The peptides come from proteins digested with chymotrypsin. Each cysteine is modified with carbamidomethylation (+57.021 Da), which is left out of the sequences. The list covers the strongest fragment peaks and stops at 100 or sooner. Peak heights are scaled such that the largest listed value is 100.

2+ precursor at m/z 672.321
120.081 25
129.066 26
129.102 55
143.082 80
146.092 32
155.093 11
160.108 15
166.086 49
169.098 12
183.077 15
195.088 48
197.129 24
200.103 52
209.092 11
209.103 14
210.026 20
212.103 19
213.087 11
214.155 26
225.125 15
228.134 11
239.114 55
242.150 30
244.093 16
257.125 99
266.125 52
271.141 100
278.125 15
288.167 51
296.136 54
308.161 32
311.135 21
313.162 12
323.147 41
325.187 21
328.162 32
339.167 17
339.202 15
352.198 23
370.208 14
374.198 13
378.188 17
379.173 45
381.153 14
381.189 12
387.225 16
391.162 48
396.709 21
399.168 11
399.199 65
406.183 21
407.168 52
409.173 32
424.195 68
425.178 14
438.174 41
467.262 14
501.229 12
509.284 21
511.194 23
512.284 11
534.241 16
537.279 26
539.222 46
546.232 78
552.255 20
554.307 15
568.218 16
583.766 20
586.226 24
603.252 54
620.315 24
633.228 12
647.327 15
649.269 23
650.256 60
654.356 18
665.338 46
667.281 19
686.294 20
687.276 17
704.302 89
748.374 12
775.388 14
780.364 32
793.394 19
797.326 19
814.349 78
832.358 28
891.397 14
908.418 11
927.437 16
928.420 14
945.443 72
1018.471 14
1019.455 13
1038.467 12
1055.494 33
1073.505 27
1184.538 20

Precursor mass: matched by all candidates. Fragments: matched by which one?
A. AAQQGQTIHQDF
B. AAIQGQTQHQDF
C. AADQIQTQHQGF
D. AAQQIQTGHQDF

Which one? D, AAQQIQTGHQDF. Matches among the b and y ions: 8 for A, 4 for B, 2 for C and 12 for D.

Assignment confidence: 99%
Assignments: Imm-F at 120.081; b2 at 143.082; y1 at 166.086; b3 at 271.141; int TGH-H2O at 278.125; int TGH at 296.136; int GHQ at 323.147; int AQQ at 328.162; int QQI at 370.208; int HQD at 381.153; b4-H2O at 381.189; y3-H2O at 391.162; b4 at 399.199; y3 at 409.173; int QTGH at 424.195; int GHQD at 438.174; b5 at 512.284; y4 at 546.232; y5-NH3 at 586.226; y5 at 603.252; y6-H2O at 686.294; y6-NH3 at 687.276; y6 at 704.302; y7-H2O at 814.349; y7 at 832.358; y8-H2O at 927.437; y8-NH3 at 928.420; y8 at 945.443; y9-H2O at 1055.494; y9 at 1073.505; y10-NH3 at 1184.538